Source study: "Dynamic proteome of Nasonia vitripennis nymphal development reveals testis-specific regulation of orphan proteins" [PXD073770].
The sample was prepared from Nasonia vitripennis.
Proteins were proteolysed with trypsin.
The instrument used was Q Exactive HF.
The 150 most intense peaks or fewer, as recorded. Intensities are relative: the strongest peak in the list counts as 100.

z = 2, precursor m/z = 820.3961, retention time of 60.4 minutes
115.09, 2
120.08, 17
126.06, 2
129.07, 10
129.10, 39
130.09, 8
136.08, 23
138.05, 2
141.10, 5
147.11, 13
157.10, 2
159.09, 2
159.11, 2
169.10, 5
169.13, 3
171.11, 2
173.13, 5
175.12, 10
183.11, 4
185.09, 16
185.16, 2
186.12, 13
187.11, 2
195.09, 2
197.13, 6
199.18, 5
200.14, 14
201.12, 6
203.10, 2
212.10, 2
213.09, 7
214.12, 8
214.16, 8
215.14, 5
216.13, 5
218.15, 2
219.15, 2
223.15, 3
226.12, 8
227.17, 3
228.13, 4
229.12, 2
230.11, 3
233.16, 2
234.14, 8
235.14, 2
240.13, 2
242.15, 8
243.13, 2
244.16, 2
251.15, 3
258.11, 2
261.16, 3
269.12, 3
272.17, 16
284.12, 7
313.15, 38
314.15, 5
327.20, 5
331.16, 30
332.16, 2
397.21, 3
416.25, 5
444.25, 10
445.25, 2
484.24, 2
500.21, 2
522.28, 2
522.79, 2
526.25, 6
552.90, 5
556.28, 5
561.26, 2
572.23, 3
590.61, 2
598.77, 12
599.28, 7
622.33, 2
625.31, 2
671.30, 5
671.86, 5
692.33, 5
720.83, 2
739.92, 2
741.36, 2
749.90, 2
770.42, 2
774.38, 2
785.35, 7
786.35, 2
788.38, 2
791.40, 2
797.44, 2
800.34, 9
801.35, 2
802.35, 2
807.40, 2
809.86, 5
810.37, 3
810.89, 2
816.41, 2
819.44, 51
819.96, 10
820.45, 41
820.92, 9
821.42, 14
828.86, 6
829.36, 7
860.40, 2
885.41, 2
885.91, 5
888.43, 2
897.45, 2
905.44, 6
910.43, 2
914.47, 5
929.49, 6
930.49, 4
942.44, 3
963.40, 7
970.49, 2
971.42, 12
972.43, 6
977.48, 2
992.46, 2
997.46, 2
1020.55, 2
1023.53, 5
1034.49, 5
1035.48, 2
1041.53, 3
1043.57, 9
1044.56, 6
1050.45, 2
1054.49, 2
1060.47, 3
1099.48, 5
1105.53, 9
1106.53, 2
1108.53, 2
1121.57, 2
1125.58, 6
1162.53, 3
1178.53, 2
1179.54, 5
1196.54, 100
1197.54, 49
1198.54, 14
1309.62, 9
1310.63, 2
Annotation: y1-H2O (129.10), y1-NH3 (130.09), Imm-Y (136.08), y1 (147.11), Imm-W (159.09), b2-H2O (185.09), int. VE-CO (201.12), b2 (203.10), int. TQ-H2O (212.10), int. QI-CO (214.16), y2-H2O (216.13), int. PQ (226.12), int. VE (229.12), int. TQ (230.11), y2 (234.14), int. QI (242.15), b3-H2O (313.15), b3-H2O 13C (314.15), b3 (331.16), b3 13C (332.16), y3 (397.21), a4 (416.25), b4 (444.25), b4 13C (445.25), y4 (526.25), int. PQWC[Carbamidomethyl] (572.23), y9(2+) (598.77), y9(2+) 13C (599.28), y5 (625.31), int. PQWC[Carbamidomethyl]V (671.30), y6 (785.35), y6 13C (786.35), int. PQWC[Carbamidomethyl]VE (800.34), y7 (971.42), y7 13C (972.43), b8-H2O (997.46), y8 (1099.48), y9-H2O (1178.53), y9 (1196.54), y9 13C (1197.54), y9 13C2 (1198.54), y10 (1309.62), y10 13C (1310.63)
Putative IDs:
1. TTQIPQWC[Carbamidomethyl]VEYSK: 99%
Modifications: carbamidomethylation on C8 | Molecular formula: C73H110N18O23S | Theoretical neutral mass: 1638.7712 Da | Explained intensity: 49% | Backbone bonds with an ion: 11 of 12 | Protein match: RNA helicase (100124197, A0A7M7GC64) | Residues: 414-426 | Observed mass: 1638.778 Da | Order taken from the database: none